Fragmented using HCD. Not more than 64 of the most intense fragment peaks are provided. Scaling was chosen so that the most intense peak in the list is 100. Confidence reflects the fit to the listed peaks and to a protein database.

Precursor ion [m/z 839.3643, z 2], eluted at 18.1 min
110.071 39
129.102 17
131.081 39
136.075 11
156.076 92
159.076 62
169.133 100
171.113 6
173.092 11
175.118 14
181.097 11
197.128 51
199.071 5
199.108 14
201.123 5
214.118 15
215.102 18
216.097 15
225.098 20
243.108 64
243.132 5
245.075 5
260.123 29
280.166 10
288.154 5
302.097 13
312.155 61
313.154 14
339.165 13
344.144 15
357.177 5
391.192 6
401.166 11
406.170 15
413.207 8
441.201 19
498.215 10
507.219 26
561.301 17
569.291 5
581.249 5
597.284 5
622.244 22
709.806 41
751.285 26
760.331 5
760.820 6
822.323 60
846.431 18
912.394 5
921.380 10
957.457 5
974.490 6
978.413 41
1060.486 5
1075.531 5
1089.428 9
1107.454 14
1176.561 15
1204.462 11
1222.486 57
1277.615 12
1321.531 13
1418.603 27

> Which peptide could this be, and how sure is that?
SATPVDEGVAEDTYSH
Probability: 99%
Other candidates: n/a

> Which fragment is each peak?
[(156.076, "y(1)"), (243.108, "y(2)"), (406.170, "y(3)"), (507.219, "y(4)"), (622.244, "y(5)"), (751.285, "y(6)"), (822.323, "y(7)"), (978.413, "y(9)"), (1107.454, "y(10)"), (1222.486, "y(11)"), (1418.603, "y(13)"), (709.806, "y(13)²⁺"), (760.331, "y(14)²⁺"), (159.076, "b(2)"), (260.123, "b(3)"), (357.177, "b(4)"), (225.098, "y(2)-H2O"), (1204.462, "y(11)-H2O"), (339.165, "b(4)-H2O"), (131.081, "a(2)"), (169.133, "int PV-CO"), (171.113, "int VA"), (173.092, "int AT"), (181.097, "int TP-H2O"), (197.128, "int PV"), (199.108, "int TP"), (215.102, "int VD"), (245.075, "int DE"), (302.097, "int DEG"), (312.155, "int PVD"), (344.144, "int VDE"), (401.166, "int VDEG"), (498.215, "int PVDEG"), (597.284, "int PVDEGV"), (110.071, "immonium H"), (136.075, "immonium Y")]
Likely co-fragmented peptide: TNGETTTQGLDGLSER [z=2] - y(1) 175.118, b(2) 216.097, y(3) 391.192, y(5) 561.301, y(8) 846.431, y(9) 974.490, y(10) 1075.531